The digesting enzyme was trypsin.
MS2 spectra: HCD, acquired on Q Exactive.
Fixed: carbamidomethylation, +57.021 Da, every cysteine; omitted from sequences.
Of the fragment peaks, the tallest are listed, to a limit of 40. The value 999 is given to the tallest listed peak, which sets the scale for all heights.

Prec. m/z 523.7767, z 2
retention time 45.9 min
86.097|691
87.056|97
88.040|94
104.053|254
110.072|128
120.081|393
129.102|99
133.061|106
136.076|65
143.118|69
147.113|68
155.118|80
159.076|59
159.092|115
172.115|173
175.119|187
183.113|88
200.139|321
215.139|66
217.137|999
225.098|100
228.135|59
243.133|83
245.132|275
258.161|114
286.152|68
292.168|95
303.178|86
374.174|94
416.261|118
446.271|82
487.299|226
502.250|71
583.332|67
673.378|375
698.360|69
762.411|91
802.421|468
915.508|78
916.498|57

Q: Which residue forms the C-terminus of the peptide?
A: Arginine (R)

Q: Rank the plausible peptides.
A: MLEWALQR
Confidence: 99%
Also possible: none in contention

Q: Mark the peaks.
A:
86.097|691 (L/I immonium)
87.056|97 (unknown)
88.040|94 (unknown)
104.053|254 (M immonium)
110.072|128 (unknown)
120.081|393 (unknown)
129.102|99 (unknown)
133.061|106 (unknown)
136.076|65 (unknown)
143.118|69 (unknown)
147.113|68 (unknown)
155.118|80 (unknown)
159.076|59 (unknown)
159.092|115 (W immonium)
172.115|173 (unknown)
175.119|187 (y1+)
183.113|88 (unknown)
200.139|321 (unknown)
215.139|66 (int. LE-CO)
217.137|999 (a2+)
225.098|100 (unknown)
228.135|59 (unknown)
243.133|83 (int. LE)
245.132|275 (b2+)
258.161|114 (unknown)
286.152|68 (y2-NH3+)
292.168|95 (unknown)
303.178|86 (y2+)
374.174|94 (b3+)
416.261|118 (y3+)
446.271|82 (unknown)
487.299|226 (y4+)
502.250|71 (unknown)
583.332|67 (unknown)
673.378|375 (y5+)
698.360|69 (unknown)
762.411|91 (unknown)
802.421|468 (y6+)
915.508|78 (y7+)
916.498|57 (unknown)

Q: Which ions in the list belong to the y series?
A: y1, y2, y3, y4, y5, y6 and y7.